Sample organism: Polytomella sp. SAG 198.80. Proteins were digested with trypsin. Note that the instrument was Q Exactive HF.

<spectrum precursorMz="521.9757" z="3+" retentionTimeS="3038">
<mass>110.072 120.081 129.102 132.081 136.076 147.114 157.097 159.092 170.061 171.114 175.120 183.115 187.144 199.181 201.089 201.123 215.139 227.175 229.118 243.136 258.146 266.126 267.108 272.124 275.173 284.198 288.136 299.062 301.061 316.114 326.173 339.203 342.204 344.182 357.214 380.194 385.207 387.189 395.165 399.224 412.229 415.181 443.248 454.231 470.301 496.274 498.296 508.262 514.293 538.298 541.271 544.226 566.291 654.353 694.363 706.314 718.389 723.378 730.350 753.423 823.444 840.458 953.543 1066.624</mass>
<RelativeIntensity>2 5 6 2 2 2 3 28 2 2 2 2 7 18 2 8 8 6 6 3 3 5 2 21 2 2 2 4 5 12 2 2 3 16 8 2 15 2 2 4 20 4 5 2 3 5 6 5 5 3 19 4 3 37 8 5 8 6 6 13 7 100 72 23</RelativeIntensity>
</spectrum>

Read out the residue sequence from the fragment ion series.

Precursor (3+) at m/z 521.9757: neutral mass 1562.905 Da.

y ladder, read from the C-terminal end, beginning with water plus a proton (19.018):
y1 147.114: +128.096 = K
y2 275.173: +128.059 = Q
y3 412.229: +137.056 = H
y4 541.271: +129.042 = E
y5 654.353: +113.082 = L/I
y6 753.423: +99.070 = V
y7 840.458: +87.035 = S
y8 953.543: +113.085 = L/I
y9 1066.624: +113.081 = L/I
Taking the last y ion from MH+ leaves 497.29 = a gap of unknown composition

Reading the b ions from the N-terminus, with a proton (1.007) as the start:
b2 227.175: +226.168 = perhaps L/I + L/I
b3 284.198: +57.023 = G
b5 498.296: +214.098 = a gap that fits D + V (order open)

Combined: [226.168 Da]G[214.098 Da]LLSVLEHQK. These steps give only the mass of each gap. L = Leu or Ile.

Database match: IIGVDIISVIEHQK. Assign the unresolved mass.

II weighs 226.168, for the gap of 226.168.
VD weighs 214.095, for the gap of 214.098.
The whole peptide comes to 1562.903 Da, against 1562.905 measured.

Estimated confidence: very high, 98%
What each peak is:
| m/z | ion |
|---|---|
| 840.458 | y7+ |
| 953.543 | y8+ |
| 654.353 | y5+ |
| 1066.624 | y9+ |
| 272.124 | internal-GVD |
| 412.229 | y3+ |
| 541.271 | y4+ |
| 199.181 | a2+ |
| 385.207 | internal-IGVD |
| 753.423 | y6+ |
| 201.123 | internal-IS |
| 215.139 | internal-IE-CO |
| 129.102 | y1-H2O+ |
| 498.296 | b5+ |
| 227.175 | b2+ |
| 229.118 | internal-DI |
| 266.126 | internal-HQ |
| 342.204 | internal-DII |
| 470.301 | a5+ |
| 243.136 | internal-IE |
| 157.097 | internal-GV |
| 258.146 | y2-NH3+ |
| 275.173 | y2+ |
| 380.194 | internal-IEH |
| 395.165 | internal-EHQ |
| 171.114 | internal-IG |
| 147.114 | y1+ |
| 183.115 | internal-IS-H2O |
| 110.072 | Imm-H |
| 267.108 | internal-EH |
| 284.198 | b3+ |